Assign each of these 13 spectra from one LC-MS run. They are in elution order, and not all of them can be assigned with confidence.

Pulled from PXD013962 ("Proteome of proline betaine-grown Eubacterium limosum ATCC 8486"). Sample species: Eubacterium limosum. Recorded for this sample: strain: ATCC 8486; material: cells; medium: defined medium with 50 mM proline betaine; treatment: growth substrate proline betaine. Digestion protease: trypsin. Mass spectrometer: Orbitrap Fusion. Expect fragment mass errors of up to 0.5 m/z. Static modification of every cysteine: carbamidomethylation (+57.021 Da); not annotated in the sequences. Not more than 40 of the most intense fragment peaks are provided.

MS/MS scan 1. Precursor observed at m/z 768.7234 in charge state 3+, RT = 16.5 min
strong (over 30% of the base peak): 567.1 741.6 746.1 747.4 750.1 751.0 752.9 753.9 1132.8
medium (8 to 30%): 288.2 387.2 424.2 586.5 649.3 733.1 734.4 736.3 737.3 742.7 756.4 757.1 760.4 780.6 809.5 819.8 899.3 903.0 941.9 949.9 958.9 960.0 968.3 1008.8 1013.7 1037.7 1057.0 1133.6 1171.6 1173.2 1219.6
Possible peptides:
- FIYGTTGACLSPFDSWLVLR at M+1, 90%
Interpreted peaks:
y2 288.2
y3 387.2
b3 424.2
y9++ 567.1
b11++ 586.5
y6-NH3 756.4
b14-H2O++ 757.1
b15++ 809.5
b17-H2O++ 949.9
b17++ 958.9
b18++ 1008.8
y9 1132.8
y9 M+1 1133.6
b11 1171.6
y10 1219.6

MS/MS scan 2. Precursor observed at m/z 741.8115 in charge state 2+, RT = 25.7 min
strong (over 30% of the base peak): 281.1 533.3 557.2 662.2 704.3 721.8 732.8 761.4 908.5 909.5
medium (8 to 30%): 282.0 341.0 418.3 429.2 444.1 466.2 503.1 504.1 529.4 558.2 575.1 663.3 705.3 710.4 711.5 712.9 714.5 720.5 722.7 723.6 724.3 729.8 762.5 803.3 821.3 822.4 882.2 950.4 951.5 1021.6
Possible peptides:
- EDGCIFVEN[Deamidated]GEGR, 98%
Interpreted peaks:
y4 418.3
b4-H2O 444.1
y5 533.3
b5-H2O 557.2
b5-H2O M+1 558.2
b5 575.1
y6 662.2
y6 M+1 663.3
b6-H2O 704.3
b6-H2O M+1 705.3
prec-H2O++ 732.8
y7 761.4
y7 M+1 762.5
b7-H2O 803.3
b7 821.3
y8 908.5
y8 M+1 909.5
b8 950.4
b8 M+1 951.5
y9 1021.6

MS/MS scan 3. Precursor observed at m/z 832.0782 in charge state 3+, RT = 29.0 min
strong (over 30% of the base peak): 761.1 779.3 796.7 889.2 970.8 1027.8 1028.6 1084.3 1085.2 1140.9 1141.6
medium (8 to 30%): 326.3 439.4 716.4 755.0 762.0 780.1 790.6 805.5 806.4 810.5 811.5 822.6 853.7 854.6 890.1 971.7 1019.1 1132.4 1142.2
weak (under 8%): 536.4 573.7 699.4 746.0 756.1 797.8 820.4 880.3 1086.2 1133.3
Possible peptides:
- VIILNYANTDM[Oxidation]VGHTGVMEAAEK at M+2, 50%
- VIILNYANTDMVGHTGVM[Oxidation]EAAEK at M+2, 35%
- something else, 15%
Localization is not certain.
Interpreted peaks, assuming the first:
b3 326.3
b4 439.4
b5-NH3 536.4
b6-NH3 699.4
b6 716.4
y14++ 746.0
y21+++ 761.1
b14++ 779.3
y15++ 796.7
y16++ 853.7
y17++ 889.2
y18++ 970.8
y19++ 1027.8
y20++ 1084.3
y21++ 1140.9

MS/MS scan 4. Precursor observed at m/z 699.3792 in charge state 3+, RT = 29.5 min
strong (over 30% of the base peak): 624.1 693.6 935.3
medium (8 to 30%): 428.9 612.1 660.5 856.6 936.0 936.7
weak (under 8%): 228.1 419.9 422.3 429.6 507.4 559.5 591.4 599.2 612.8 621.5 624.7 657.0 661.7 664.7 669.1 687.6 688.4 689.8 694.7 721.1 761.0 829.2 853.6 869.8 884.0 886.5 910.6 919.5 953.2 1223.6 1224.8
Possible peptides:
- QVPDTN[Deamidated]EVKLDPVTGTLIR, 85%
- something else, 15%
Interpreted peaks:
b2 228.1
b4-H2O 422.3
y8++ 428.9
y5 559.5
b11-H2O++ 612.1
y17+++ 624.1
y6 660.5
y6 M+1 661.7
prec-H2O+++ 693.6
y13++ 721.1
y15++ 829.2
y8 856.6
y16++ 886.5
y17++ 935.3

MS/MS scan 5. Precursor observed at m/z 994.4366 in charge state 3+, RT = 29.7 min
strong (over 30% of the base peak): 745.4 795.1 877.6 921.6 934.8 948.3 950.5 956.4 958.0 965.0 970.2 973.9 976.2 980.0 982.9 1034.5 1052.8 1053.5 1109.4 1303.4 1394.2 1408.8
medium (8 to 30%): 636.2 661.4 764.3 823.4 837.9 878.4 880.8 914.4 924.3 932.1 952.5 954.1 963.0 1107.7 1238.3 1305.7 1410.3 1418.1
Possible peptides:
- EENGEAAKDTDEEAVSDAEIIEEEETK at M+1, 65%
- EEN[Deamidated]GEAAKDTDEEAVSDAEIIEEEETK, 10%
- something else, 25%
The extra dalton could be deamidation or an isotope peak.
Interpreted peaks, assuming the first:
b14++ 745.4
y6 764.3
b15++ 795.1
y7 877.6
y7 M+1 878.4
b20++ 1052.8
b21++ 1109.4
b23++ 1238.3
y11 1305.7

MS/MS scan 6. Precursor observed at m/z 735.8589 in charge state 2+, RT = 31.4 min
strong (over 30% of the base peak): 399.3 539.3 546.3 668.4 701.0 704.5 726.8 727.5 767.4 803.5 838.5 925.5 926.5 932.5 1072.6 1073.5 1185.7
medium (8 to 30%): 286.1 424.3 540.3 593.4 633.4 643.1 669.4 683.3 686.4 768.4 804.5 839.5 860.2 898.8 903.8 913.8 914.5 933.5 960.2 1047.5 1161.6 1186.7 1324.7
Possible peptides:
- N[Deamidated]AVLFSAVEDNYK, 98%
Interpreted peaks:
b3 286.1
b4 399.3
y3 424.3
y4 539.3
y4 M+1 540.3
b5 546.3
y10++ 593.4
b6 633.4
y11++ 643.1
y5 668.4
y5 M+1 669.4
b7-H2O 686.4
b7 704.5
prec-H2O++ 726.8
y6 767.4
y6 M+1 768.4
b8 803.5
b8 M+1 804.5
y7 838.5
y7 M+1 839.5
y8 925.5
y8 M+1 926.5
b9 932.5
b9 M+1 933.5
b10 1047.5
y9 1072.6
y9 M+1 1073.5
b11 1161.6
y10 1185.7
y10 M+1 1186.7
b12 1324.7

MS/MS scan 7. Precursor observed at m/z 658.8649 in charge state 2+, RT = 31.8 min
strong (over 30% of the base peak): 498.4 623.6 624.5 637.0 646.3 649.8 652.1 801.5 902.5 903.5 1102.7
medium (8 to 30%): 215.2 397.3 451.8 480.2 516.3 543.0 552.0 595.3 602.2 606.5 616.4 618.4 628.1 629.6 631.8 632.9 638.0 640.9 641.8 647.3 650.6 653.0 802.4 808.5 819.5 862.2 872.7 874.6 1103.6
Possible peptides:
- TISITN[Deamidated]GMPILR, 98%
Interpreted peaks:
b2 215.2
b4-H2O 397.3
y8++ 451.8
y4 498.4
b5 516.3
y10-H2O++ 543.0
y10++ 552.0
y5 629.6
prec-H2O++ 649.8
y7 801.5
b8 819.5
y8 902.5
y8 M+1 903.5
y10 1102.7
y10 M+1 1103.6

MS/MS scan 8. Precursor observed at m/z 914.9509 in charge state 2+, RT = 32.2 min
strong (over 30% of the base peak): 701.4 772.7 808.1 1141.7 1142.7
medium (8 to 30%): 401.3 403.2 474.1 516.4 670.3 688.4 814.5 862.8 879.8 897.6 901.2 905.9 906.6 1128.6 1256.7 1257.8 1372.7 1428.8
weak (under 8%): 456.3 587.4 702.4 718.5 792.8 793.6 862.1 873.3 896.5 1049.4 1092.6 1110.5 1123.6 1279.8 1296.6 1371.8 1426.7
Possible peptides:
- LTAN[Deamidated]GDDPETINALLDR, 95%
Interpreted peaks:
b4 401.3
y3 403.2
y4 516.4
y5 587.4
b7-H2O 670.3
b7 688.4
y6 701.4
y6 M+1 702.4
y14++ 772.7
y15++ 808.1
y7 814.5
b9-H2O 896.5
y8-H2O 897.6
prec-H2O++ 905.9
b11-H2O 1110.5
y10-H2O 1123.6
b11 1128.6
y10 1141.7
y10 M+1 1142.7
y11 1256.7
y11 M+1 1257.8
b13-NH3 1296.6
y12 1371.8
b14 1426.7
y13 1428.8

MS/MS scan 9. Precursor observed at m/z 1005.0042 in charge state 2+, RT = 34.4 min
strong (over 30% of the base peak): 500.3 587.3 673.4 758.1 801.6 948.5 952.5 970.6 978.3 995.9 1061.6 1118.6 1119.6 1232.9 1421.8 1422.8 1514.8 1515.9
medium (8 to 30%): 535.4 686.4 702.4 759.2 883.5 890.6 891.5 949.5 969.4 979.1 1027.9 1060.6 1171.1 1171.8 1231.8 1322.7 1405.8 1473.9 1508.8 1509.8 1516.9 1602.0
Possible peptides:
- SGVYSPGEIGIFDVSPEVR at M+1, 99%
Interpreted peaks:
y4 500.3
y5 587.3
y6 686.4
y14++ 758.1
y7 or y15++ 801.6
b9 890.6
y8 948.5
y8 M+1 949.5
prec-H2O++ 995.9
b11 1060.6
y9 1061.6
y10 1118.6
y10 M+1 1119.6
y11 1231.8
b13 1322.7
b14 1421.8
b14 M+1 1422.8
b15 1508.8
b15 M+1 1509.8
y14 1514.8
y14 M+1 1515.9
y15 1602.0

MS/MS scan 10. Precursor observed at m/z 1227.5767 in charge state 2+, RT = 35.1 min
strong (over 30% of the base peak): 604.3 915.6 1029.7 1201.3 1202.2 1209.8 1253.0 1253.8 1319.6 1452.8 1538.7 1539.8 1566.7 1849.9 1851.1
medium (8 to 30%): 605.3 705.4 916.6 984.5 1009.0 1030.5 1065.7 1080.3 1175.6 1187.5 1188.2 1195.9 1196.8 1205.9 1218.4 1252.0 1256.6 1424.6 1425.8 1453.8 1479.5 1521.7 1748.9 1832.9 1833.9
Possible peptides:
- YMGWYDANPVNLNPLTPSDSAK at M+1, 90%
Interpreted peaks:
y6 604.3
y6 M+1 605.3
y7 705.4
y9 915.6
y9 M+1 916.6
b8-NH3 984.5
y10 1029.7
y10 M+1 1030.5
y20++ 1080.3
prec-H2O++ 1218.4
y12 1256.6
b12 1424.6
b12 M+1 1425.8
y14 1452.8
y14 M+1 1453.8
b13-NH3 1521.7
b13 1538.7
b13 M+1 1539.8
y15 1566.7
b15 1748.9
b16-NH3 1832.9
b16 1849.9
b16 M+1 1851.1

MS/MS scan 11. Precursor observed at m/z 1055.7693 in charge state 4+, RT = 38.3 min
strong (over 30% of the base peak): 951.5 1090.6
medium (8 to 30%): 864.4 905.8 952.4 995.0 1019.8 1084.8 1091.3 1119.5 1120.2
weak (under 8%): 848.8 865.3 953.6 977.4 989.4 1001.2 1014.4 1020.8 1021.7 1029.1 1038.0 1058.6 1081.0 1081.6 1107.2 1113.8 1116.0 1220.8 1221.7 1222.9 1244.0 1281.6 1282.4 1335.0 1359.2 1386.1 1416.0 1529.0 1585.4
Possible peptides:
- ILFKDEVHEMEPNINPDICGALYAGTAGLVSPFELCAK at M+1, 85%
- something else, 15%
Interpreted peaks:
y7 864.4
y7 M+1 865.3
b15++ 905.8
y8 951.5
y8 M+1 952.4
b28+++ 1019.8
b30+++ 1090.6
b31+++ 1119.5
y11 1220.8
b28++ 1529.0
b29++ 1585.4

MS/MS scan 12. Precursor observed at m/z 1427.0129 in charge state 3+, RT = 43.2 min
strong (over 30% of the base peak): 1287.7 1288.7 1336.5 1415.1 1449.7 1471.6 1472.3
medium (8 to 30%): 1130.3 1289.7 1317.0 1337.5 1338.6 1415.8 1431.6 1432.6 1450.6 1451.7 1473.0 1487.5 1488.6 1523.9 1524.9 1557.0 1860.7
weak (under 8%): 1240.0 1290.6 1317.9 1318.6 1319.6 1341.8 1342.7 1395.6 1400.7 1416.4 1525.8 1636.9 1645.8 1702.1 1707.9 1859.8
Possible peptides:
- SEDGCYYYQAVLPVGQSTPALFTELSIPETWGNEIVDK at M+2, 50%
- something else, 50%
Interpreted peaks:
y20++ 1130.3
y11 1287.7
y11 M+1 1288.7
y24++ 1317.0
b11-H2O 1318.6
b11 1336.5
b11 M+1 1337.5
b25++ 1395.6
y12 1400.7
y26++ 1415.1
b12-H2O 1431.6
b12 1449.7
b12 M+1 1450.6
y27++ 1471.6
b14 1645.8
y31++ 1702.1

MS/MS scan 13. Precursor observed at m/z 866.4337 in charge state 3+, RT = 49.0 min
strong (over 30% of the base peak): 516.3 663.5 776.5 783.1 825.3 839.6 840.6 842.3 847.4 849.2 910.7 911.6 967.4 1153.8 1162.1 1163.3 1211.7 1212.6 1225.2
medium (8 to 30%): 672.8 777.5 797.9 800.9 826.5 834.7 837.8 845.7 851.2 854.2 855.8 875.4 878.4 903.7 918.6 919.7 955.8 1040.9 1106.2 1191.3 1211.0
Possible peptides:
- GFIDAMNDDLN[Deamidated]TADAIAAIFELVR at M+1, 20%
- GFIDAMNDDLNTADAIAAIFELVR at M+2, 20%
- GFIDAMN[Deamidated]DDLNTADAIAAIFELVR at M+1, 15%
- something else, 45%
The extra dalton could be deamidation or an isotope peak.
Interpreted peaks, assuming the first:
y4 516.3
y5 663.5
y6 776.5
y6 M+1 777.5
b15++ 783.1
y7 847.4
b17++ 875.4
y8 918.6
y8 M+1 919.7
b19++ 967.4
b20++ 1040.9
b22++ 1162.1
b23++ 1211.7